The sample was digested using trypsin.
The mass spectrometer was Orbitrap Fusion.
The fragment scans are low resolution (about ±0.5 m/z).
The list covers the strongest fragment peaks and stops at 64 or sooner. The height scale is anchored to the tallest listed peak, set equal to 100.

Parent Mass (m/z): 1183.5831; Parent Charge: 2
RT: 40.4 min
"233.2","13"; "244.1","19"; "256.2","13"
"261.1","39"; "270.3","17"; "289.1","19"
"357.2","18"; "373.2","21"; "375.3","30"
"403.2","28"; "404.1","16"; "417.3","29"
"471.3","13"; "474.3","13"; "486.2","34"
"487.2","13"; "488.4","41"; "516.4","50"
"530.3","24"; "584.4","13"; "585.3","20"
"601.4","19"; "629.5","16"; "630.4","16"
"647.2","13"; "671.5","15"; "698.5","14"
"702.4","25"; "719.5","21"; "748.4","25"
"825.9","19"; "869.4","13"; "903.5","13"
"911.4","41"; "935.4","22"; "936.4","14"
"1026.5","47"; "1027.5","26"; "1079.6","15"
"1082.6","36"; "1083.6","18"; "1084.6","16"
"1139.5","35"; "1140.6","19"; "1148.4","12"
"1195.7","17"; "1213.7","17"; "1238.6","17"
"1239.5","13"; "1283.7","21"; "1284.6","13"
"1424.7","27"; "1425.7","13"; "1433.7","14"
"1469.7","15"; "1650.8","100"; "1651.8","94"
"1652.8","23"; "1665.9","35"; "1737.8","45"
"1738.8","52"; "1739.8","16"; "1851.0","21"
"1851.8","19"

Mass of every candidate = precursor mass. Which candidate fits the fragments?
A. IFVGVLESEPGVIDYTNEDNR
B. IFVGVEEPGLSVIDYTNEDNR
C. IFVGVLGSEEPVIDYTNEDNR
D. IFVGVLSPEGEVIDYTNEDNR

Candidate D. b and y ion matches: 15 for A, 13 for B, 15 for C and 18 for D.

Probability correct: 0.99
Fragment matches: y14 = 1650.8; y14 M+1 = 1651.8; y15 M+1 = 1738.8; b5 = 516.4; y8 = 1026.5; y15 = 1737.8; y7 = 911.4; a5 = 488.4; b2 = 261.1; y9 = 1139.5; b4 = 417.3; y12 = 1424.7; y8 M+1 = 1027.5; y6 = 748.4; y16 = 1851.0; y16 M+1 = 1851.8; a6 = 601.4; y2 = 289.1; y9 M+1 = 1140.6; y14(2+) = 825.9; y10 = 1238.6; y5-NH3 = 630.4; b6 = 629.5; b7-H2O = 698.5; y15(2+) = 869.4; y5 = 647.2; y12 M+1 = 1425.7; y10 M+1 = 1239.5; a2 = 233.2